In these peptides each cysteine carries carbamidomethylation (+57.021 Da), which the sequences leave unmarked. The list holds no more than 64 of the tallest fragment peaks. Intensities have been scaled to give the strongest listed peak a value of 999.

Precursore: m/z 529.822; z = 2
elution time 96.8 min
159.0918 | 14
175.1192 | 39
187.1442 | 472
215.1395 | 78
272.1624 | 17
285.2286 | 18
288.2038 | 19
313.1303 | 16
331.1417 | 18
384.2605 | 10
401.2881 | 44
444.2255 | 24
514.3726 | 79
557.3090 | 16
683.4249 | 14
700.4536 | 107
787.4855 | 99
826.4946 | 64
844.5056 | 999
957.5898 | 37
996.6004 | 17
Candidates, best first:
- TLGSWLLLR | very strong, 99%
Modifications: none | Calculated monoisotopic mass: 1057.6284 Da | Matched intensity: 98% | Residues the ladder does not order: none
Interpreted peaks: 159.0918 immonium W; 175.1192 y1; 187.1442 a2; 215.1395 b2; 272.1624 b3; 288.2038 y2; 313.1303 int. GSW-H2O; 331.1417 int. GSW; 384.2605 y3-NH3; 401.2881 y3; 444.2255 int. LGSW; 514.3726 y4; 683.4249 y5-NH3; 700.4536 y5; 787.4855 y6; 826.4946 y7-H2O; 844.5056 y7; 957.5898 y8

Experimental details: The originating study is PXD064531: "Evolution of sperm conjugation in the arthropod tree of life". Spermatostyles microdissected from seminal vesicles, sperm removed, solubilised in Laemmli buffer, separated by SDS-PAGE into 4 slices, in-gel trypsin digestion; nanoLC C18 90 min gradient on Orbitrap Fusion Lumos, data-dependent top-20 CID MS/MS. Experimental condition: organism: Cuerna striata; material: spermatostyles (pooled from several males); extract: SDS-PAGE gel slice, in-gel tryptic digest; fraction: gel slice 2. Proteolysis was carried out with trypsin. Which instrument? Orbitrap Fusion Lumos.